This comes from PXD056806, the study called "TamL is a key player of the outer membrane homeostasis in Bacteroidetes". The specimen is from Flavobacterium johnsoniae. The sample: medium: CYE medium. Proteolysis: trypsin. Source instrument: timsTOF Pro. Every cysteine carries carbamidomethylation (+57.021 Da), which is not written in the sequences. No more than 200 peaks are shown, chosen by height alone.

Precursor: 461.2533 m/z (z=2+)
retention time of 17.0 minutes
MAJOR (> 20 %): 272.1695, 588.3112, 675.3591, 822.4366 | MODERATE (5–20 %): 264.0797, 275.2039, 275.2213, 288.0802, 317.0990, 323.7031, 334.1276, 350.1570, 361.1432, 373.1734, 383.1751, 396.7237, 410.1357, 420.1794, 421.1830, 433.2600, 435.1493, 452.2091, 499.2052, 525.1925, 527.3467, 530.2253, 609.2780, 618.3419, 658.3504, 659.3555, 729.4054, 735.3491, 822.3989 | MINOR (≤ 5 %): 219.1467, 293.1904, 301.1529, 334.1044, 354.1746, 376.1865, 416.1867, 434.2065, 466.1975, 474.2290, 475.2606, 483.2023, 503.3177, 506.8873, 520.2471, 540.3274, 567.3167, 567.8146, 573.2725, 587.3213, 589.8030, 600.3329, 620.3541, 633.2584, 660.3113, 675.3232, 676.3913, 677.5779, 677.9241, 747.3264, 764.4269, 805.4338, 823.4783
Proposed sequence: VFGDDIKK, probability 98%
Modifications: none | Monoisotopic mass: 920.4967 Da | Precursor error: -5.1 ppm
Assignments: a(2) = 219.1467, y(2) = 275.2039, int. GDD = 288.0802, int. FGDD = 435.1493, y(4) = 503.3177, y(5)-H2O = 600.3329, y(5) = 618.3419, y(6)-NH3 = 658.3504, y(6) = 675.3591, y(7) = 822.4366